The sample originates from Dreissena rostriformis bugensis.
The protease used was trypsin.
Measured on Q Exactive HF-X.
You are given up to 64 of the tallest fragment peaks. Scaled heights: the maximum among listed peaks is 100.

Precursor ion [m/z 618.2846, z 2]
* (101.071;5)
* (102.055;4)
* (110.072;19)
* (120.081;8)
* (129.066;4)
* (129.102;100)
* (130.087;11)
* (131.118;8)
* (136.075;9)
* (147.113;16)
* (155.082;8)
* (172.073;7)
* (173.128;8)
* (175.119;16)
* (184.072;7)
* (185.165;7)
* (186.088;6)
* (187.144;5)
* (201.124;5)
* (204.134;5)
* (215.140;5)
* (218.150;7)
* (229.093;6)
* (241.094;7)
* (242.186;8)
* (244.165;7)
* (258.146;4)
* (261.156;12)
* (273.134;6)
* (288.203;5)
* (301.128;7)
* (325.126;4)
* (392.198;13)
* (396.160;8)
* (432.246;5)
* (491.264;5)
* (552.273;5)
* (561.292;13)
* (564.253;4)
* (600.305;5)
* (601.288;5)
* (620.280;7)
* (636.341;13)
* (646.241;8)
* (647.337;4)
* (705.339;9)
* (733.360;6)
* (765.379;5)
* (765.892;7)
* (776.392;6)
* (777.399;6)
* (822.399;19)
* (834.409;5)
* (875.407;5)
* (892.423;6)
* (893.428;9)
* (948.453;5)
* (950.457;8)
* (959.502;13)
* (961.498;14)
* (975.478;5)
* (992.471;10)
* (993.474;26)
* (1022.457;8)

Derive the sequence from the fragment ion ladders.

For the precursor at m/z 618.2846 in charge state 2+, the neutral mass is 1234.555 Da.

y series, reading in from the C-terminus, initial value water plus a proton (19.018):
y1 147.113: +128.095 = K
y2 218.150: +71.037 = A
y4 432.246: +214.096 = a mass that would fit D + V
y6 636.341: +204.095 = a mass that would fit F + G
y7 765.379: +129.038 = E
y8 822.399: +57.020 = G
y9 893.428: +71.029 = A
y10 950.457: +57.029 = G
The last y ion falls 285.10 short of MH+, which corresponds to an open gap

The b series is read from the N-terminus and starts from a proton (1.007):
b(n) 172.073: +171.066 = a mass that would fit G + N
b(n) 229.093: +57.020 = G

b 229.093 plus y 950.457 differs from the neutral mass plus two protons by 57.02 = G

Putting the steps together: (171.066 Da)GGGAGE(204.095 Da)(214.096 Da)AK. This is not a full sequence.

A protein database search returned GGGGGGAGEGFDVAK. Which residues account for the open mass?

171.066 = GGG (calculated 171.064)
204.095 = GF (calculated 204.090)
214.096 = DV (calculated 214.095)
The whole peptide comes to 1234.558 Da, against 1234.555 measured.

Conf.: very high
Fragment annotation: immonium E at 102.055, immonium F at 120.081, y1-H2O at 129.102, y1-NH3 at 130.087, y1 at 147.113, b3 at 172.073, int. GGA at 186.088, y2-NH3 at 201.124, y2 at 218.150, b4 at 229.093, b6-H2O at 325.126, b7-H2O at 396.160, y4 at 432.246, y6 at 636.341, y7 at 765.379, y8 at 822.399, y9 at 893.428, y10 at 950.457